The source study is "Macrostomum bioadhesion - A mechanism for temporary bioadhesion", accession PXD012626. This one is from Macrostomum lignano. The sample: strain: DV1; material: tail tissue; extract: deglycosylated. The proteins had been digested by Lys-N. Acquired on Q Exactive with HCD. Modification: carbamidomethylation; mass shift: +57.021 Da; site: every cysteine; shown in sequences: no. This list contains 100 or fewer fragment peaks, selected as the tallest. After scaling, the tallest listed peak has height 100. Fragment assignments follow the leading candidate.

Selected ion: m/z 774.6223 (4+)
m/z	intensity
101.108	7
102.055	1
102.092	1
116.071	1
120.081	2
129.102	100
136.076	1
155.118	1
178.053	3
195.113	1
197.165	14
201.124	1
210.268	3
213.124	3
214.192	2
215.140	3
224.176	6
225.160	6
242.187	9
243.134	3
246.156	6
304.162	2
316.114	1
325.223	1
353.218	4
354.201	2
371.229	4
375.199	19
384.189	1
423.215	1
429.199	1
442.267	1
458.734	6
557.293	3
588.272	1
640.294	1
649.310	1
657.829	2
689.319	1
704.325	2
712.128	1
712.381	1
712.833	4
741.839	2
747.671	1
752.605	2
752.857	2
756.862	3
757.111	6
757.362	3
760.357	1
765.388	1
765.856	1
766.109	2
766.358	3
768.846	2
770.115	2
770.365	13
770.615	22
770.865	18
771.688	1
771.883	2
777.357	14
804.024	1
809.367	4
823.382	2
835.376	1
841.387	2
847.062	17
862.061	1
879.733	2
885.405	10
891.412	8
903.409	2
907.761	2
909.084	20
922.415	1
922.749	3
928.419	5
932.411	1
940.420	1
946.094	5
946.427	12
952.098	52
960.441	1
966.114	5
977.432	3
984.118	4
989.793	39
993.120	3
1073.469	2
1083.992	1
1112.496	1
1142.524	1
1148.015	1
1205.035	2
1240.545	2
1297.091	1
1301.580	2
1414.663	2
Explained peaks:
101.108 → a1
102.055 → Imm-E
213.124 → b4-NH3(2+)
214.192 → a2
215.140 → internal-LE-CO
224.176 → b2-H2O
225.160 → b2-NH3
242.187 → b2
243.134 → internal-LE
246.156 → y2
316.114 → internal-EAD
353.218 → b3-H2O
354.201 → b3-NH3
371.229 → b3
375.199 → y3
423.215 → y7(2+)
429.199 → internal-LEAD
442.267 → b4
458.734 → y8(2+)
557.293 → b5
640.294 → y11-NH3(2+)
649.310 → b12-NH3(2+)
657.829 → b12(2+)
689.319 → y6
704.325 → y12-NH3(2+)
712.833 → y12(2+)
747.671 → y19(3+)
768.846 → y13-NH3(2+)
770.115 → prec-H2O(4+)
770.365 → prec-NH3(4+)
770.615 → prec-NH3(4+) M+1
770.865 → prec-NH3(4+) M+2
771.883 → b14(2+)
777.357 → y13(2+)
809.367 → y21(3+)
847.062 → y22(3+)
885.405 → y23(3+)
891.412 → y15(2+)
907.761 → b24(3+)
909.084 → y24(3+)
940.420 → y16-NH3(2+)
952.098 → y25(3+)
960.441 → b17-NH3(2+)
977.432 → y17(2+)
989.793 → y26(3+)
1112.496 → y19-NH3(2+)
1142.524 → y10-NH3
1148.015 → y20-NH3(2+)
1205.035 → y21-NH3(2+)
Rank 1: KLEADINAMRGDLDEQHNEARNAEERA - high
Chemical formula: C124H203N43O48S | Precursor mass error: +3.7 ppm | Explained intensity: 60% | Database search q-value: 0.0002 | Neutral mass: 3094.460 Da